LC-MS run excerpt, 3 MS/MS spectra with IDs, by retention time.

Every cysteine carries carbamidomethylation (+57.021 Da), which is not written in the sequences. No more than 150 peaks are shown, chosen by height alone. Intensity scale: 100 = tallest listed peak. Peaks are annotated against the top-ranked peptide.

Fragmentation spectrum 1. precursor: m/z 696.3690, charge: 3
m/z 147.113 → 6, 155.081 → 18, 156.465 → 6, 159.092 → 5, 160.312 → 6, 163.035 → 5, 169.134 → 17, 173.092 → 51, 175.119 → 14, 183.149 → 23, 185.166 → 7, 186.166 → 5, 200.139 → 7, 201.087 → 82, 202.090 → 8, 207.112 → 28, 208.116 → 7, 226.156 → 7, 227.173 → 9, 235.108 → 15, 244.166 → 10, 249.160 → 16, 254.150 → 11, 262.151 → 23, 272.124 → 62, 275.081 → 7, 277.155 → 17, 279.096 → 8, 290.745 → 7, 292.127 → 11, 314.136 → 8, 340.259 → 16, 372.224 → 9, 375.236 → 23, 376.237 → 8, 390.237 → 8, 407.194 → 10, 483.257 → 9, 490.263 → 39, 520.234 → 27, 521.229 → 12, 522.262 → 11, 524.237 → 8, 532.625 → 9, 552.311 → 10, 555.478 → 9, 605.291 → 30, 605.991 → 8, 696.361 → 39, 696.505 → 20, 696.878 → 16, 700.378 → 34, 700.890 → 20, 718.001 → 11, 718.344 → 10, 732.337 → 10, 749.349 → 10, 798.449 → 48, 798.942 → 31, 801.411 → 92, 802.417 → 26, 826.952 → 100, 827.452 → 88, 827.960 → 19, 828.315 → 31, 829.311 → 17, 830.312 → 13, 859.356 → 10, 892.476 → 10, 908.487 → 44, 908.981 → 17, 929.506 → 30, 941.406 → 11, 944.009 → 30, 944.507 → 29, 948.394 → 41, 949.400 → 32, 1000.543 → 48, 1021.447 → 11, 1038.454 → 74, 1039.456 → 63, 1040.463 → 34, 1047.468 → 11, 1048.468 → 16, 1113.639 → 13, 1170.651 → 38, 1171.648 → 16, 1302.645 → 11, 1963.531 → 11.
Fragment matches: 175.119 -> y1 | 262.151 -> y2 | 375.236 -> y3 | 490.263 -> y4 | 605.291 -> y5 | 801.411 -> y7 | 929.506 -> y8 | 1000.543 -> y9 | 1113.639 -> y10 | 1170.651 -> y11 | 700.378 -> y13^2 | 798.449 -> y15^2 | 826.952 -> y16^2 | 908.487 -> y17^2 | 605.991 -> y17^3 | 944.009 -> y18^2 | 201.087 -> b2 | 272.124 -> b3 | 173.092 -> a2 | 696.361 -> precursor^3 | 155.081 -> int(GP) | 200.139 -> int(AK) | 207.112 -> int(AY-28) | 226.156 -> int(KP) | 235.108 -> int(AY) | 254.150 -> int(GPV) | 292.127 -> int(AYG) | 483.257 -> int(PVTQG) | 202.090 -> b2 M+1 | 208.116 -> int(AY-28) M+1 | 376.237 -> y3 M+1 | 802.417 -> y7 M+1 | 827.452 -> y16^2 M+1 | 827.960 -> y16^2 M+2 | 908.981 -> y17^2 M+1 | 944.507 -> y18^2 M+1 | 1171.648 -> y11 M+1
Proposed peptide: AEAYGPVTQGIAKPVN[+0.9840]DLSR (confident, 99%)
Molecular formula: C91H147N25O31; Calculated monoisotopic mass: 2086.0695 Da

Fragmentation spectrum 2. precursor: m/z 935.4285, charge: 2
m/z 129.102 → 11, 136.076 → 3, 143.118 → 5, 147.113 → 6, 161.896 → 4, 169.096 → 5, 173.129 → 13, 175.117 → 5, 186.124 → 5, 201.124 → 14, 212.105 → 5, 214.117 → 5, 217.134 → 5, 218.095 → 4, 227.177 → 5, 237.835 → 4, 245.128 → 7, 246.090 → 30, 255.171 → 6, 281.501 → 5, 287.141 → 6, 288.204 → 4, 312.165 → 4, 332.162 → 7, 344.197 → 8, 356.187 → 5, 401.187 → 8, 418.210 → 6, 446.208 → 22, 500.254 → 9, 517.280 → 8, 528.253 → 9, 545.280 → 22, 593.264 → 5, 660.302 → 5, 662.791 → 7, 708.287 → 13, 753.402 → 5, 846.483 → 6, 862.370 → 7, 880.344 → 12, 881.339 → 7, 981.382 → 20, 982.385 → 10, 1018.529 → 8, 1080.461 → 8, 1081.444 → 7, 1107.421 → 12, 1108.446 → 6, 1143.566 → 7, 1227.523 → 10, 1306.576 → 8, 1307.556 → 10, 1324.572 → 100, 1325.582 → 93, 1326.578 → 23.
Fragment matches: 147.113 -> y1 | 593.264 -> y5 | 708.287 -> y6 | 880.344 -> y8 | 981.382 -> y9 | 1080.461 -> y10 | 1227.523 -> y11 | 1324.572 -> y12 | 662.791 -> y12^2 | 201.124 -> b2 | 332.162 -> b3 | 446.208 -> b4 | 545.280 -> b5 | 129.102 -> y1-18 | 1306.576 -> y12-18 | 1307.556 -> y12-17 | 528.253 -> b5-17 | 173.129 -> a2 | 418.210 -> a4 | 517.280 -> a5 | 186.124 -> int(NV-28) | 214.117 -> int(NV) | 217.134 -> int(PF-28) | 218.095 -> int(MN-28) | 245.128 -> int(PF) | 246.090 -> int(MN) | 344.197 -> int(VPF) | 982.385 -> y9 M+1 | 1325.582 -> y12 M+1 | 1326.578 -> y12 M+2
Proposed peptide: SLMNVPFVTGDDEMDAK via the M+1 peak (confident, 99%)
Molecular formula: C79H125N19O29S2; Calculated monoisotopic mass: 1867.8332 Da

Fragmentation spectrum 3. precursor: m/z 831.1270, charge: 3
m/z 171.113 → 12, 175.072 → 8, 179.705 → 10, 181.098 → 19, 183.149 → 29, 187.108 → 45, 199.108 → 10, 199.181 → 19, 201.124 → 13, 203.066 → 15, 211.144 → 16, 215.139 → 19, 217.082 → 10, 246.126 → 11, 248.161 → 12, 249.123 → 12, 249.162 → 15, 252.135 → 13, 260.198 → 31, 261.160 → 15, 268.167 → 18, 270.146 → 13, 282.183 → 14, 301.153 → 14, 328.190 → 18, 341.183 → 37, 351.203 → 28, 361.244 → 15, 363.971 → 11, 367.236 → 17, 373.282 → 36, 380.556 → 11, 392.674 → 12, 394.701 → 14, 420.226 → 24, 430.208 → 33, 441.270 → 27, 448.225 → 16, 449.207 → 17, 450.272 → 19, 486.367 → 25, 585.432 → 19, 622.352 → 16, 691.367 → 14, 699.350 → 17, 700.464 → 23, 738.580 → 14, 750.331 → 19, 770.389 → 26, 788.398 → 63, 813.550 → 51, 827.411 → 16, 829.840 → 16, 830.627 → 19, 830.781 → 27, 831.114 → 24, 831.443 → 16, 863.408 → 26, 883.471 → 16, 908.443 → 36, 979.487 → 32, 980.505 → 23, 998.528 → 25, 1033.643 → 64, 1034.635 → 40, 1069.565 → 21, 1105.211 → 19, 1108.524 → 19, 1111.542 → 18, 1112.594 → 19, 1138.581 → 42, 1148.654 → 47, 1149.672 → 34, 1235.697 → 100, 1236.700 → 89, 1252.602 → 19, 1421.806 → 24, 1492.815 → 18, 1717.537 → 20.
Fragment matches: 260.198 -> y2 | 373.282 -> y3 | 486.367 -> y4 | 585.432 -> y5 | 700.464 -> y6 | 813.550 -> y7 | 1033.643 -> y9 | 1148.654 -> y10 | 1235.697 -> y11 | 1421.806 -> y13 | 1492.815 -> y14 | 187.108 -> b2 | 301.153 -> b4 | 448.225 -> b5 | 788.398 -> b9 | 998.528 -> b11 | 1069.565 -> b12 | 430.208 -> b5-18 | 699.350 -> b8-18 | 770.389 -> b9-18 | 980.505 -> b11-18 | 1138.581 -> b13-18 | 420.226 -> a5 | 171.113 -> int(PT-28) | 175.072 -> int(SD-28) | 181.098 -> int(PT-18) | 183.149 -> int(PL-28) | 199.108 -> int(PT) | 203.066 -> int(SD) | 211.144 -> int(PL) | 252.135 -> int(PTA-18) | 270.146 -> int(PTA) | 282.183 -> int(APL) | 328.190 -> int(LDV) | 341.183 -> int(PTAA) | 441.270 -> int(LDVL) | 449.207 -> int(DGYL) | 1236.700 -> y11 M+1
Proposed peptide: SVGGFPTAAPLASVSDGYLDVLILK via the M+1 peak (confident, 99%)
Molecular formula: C115H184N26O35; Calculated monoisotopic mass: 2489.3417 Da

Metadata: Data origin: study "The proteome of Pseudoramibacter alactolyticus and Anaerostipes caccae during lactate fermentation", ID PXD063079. The study's record names Anaerostipes caccae and Pseudoramibacter alactolyticus. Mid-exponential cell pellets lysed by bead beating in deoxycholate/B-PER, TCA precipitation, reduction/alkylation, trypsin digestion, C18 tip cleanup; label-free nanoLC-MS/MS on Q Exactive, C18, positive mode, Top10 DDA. Sample conditions: material: cells; time: mid-exponential phase. The proteins were cleaved with trypsin. Tandem mass spectra were obtained on Q Exactive by means of HCD fragmentation.